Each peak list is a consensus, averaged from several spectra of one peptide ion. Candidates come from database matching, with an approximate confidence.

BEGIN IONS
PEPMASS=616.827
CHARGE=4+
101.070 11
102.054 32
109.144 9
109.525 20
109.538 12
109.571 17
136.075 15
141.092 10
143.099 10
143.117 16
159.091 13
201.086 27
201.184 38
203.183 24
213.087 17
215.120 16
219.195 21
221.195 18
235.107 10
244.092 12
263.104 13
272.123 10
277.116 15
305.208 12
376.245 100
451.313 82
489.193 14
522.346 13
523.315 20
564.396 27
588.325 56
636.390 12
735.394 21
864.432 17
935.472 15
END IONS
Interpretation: (itraq8)-APDFEAEAVFDQEFIK(itraq8)
ID confidence: 90%
Alternatives: none
Theoretical neutral mass: 2463.2783 Da | Explained intensity: 64% | Backbone bonds with an ion: 7 of 15
Annotated peaks: 101.070 = Q immonium; 102.054 = E immonium; 201.086 = int(EA); 213.087 = int(PD); 235.107 = int(DF-CO); 244.092 = int(DQ); 263.104 = int(DF); 272.123 = int(AEA); 277.116 = int(FE); 305.208 = cleaved tag; 376.245 = b1; 451.313 = y1; 489.193 = int(PDFE); 564.396 = y2; 588.325 = b3; 735.394 = b4; 864.432 = b5; 935.472 = b6

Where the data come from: The sample analysed here came from Arabidopsis thaliana. Fragmentation by HCD.